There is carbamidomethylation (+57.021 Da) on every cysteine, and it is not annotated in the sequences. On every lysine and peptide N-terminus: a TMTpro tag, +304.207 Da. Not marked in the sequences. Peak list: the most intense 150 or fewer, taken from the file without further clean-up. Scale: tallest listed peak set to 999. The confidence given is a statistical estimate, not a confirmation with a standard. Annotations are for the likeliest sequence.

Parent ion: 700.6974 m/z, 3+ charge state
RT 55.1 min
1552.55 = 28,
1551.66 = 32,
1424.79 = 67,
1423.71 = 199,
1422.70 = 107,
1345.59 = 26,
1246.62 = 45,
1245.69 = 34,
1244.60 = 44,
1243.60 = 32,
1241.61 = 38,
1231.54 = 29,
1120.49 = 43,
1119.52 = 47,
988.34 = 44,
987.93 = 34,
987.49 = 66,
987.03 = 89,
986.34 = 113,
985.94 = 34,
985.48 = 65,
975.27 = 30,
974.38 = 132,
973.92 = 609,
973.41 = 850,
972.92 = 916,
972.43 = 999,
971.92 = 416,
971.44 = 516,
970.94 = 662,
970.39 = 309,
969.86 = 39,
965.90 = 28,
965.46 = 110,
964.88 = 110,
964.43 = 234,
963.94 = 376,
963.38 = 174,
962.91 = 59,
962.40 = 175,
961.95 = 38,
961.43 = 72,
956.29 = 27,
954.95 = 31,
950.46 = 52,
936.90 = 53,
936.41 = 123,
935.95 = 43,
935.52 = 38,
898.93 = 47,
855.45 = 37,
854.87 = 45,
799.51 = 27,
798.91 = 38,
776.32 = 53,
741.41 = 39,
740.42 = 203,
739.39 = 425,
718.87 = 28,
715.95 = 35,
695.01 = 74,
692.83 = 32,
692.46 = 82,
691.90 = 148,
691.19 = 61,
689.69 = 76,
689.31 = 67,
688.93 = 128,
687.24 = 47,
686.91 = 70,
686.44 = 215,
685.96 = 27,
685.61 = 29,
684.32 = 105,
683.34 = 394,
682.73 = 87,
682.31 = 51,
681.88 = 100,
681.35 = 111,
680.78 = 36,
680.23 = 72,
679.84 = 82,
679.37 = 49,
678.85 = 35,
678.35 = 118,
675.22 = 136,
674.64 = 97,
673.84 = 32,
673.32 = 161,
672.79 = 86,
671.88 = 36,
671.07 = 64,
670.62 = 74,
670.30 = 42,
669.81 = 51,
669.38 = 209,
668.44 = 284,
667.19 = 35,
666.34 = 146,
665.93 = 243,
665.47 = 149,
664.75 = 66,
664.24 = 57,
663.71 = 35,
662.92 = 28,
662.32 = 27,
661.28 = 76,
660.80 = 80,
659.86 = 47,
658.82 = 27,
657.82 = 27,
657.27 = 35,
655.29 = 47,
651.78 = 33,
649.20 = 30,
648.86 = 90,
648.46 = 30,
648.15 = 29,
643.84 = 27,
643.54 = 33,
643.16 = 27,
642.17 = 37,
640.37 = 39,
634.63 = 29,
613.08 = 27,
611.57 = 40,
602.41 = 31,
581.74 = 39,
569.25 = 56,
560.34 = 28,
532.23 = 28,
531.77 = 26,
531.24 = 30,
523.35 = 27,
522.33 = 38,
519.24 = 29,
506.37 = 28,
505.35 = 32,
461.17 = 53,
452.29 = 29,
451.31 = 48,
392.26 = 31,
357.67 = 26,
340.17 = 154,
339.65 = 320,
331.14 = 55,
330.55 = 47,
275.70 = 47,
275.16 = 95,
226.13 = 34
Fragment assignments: 331.14 y2 +RR; 275.16 y4++ +AF; 678.35 y5 +E; 339.65 y5++; 681.35 y12++; 392.26 b1 +S; 505.35 b2 +L; 668.44 b3 +Y; 739.39 b4 +A; 964.43 b6 +PQ; 1422.70 b11; 1551.66 b12 +E; 963.94 b15++ +AFR; 640.37 a3; 672.79 y12-NH3++ or y12-H2O++; 740.42 b4 isotope; 1552.55 b12 isotope
Call: SLYAPQGTGQDEAFRR (confidence 90%)
Elemental formula: C85[13C]7H143N25[15N]2O29
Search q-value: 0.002
Protein match: NACHT domain-containing protein (KY5_5714c, A0A291QGJ9)
Position in protein: 188-203
Measured neutral mass: 2099.070 Da

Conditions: Taxonomy: Streptomyces formicae. Recorded for this sample: material: whole-cell biomass; medium: SFM agar; time: 5 days growth. Peptides were generated by digestion with trypsin. The mass spectrometer used was Orbitrap Eclipse, with CID as the fragmentation method. Fragment tolerance: 0.5 m/z.